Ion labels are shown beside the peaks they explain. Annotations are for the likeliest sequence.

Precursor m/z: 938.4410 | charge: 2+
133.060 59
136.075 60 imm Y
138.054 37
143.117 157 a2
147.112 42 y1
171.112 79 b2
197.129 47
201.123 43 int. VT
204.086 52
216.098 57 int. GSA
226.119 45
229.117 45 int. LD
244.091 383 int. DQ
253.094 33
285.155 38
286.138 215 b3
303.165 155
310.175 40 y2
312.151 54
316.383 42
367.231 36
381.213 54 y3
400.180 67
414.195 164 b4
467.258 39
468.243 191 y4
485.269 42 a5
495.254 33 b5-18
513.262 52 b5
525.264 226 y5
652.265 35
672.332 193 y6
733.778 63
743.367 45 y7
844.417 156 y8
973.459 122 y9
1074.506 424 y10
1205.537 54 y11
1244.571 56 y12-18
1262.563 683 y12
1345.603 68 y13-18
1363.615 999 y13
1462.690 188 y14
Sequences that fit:
1. GLDQVTGMTETAFGSAYK	0.99
PTMs: none; Backbone bonds with an ion: 16 of 17; Species: Homo sapiens

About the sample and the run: The specimen is from Homo sapiens. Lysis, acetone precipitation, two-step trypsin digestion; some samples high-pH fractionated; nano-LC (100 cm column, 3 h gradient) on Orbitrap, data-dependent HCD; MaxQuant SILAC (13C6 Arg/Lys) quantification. Sample details: strain: HCA2-hTert; material: primary fibroblasts; genotype: wild type; treatment: heavy SILAC labeling (13C6 Arg, 13C6 Lys); time: 4 days of labeling; medium: SILAC MEM with 15% dialyzed FBS; setting: confluent quiescent culture; fraction: 6. Tandem mass spectra were obtained by HCD.